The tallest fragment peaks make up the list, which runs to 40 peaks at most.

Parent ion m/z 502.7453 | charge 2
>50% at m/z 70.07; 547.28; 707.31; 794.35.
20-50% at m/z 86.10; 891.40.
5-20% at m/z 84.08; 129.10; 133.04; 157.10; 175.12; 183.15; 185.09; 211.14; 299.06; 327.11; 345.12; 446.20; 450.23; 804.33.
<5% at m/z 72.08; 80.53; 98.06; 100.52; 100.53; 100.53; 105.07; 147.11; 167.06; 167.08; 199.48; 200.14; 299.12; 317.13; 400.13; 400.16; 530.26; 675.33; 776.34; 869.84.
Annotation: 175.12 [y1 +R], 450.23 [y4 +SST], 547.28 [y5 +P], 707.31 [y6 +C[Carbamidomethyl]], 794.35 [y7 +S], 891.40 [y8 +P], 446.20 [y8++], 211.14 [b2 +IP], 530.26 [y5-NH3], 776.34 [y7-H2O], 183.15 [a2], 157.10 [int. PS-CO], 167.08 [int. PS-H2O], 185.09 [int. PS], 327.11 [int. PSC[Carbamidomethyl]-H2O], 345.12 [int. PSC[Carbamidomethyl]], 70.07 [imm P], 86.10 [imm L/I], 133.04 [imm C(cam)]
Peptide: IPSC[Carbamidomethyl]PSSTR - 99%
Theoretical neutral mass: 1003.4757 Da; Taxon: Schistosoma mansoni; Residues whose order the peaks leave open: S6-T8

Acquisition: Organism: Schistosoma mansoni. The sample: material: esophageal fragment; time: adult, 45 days after mouse infection. The proteins had been digested by trypsin.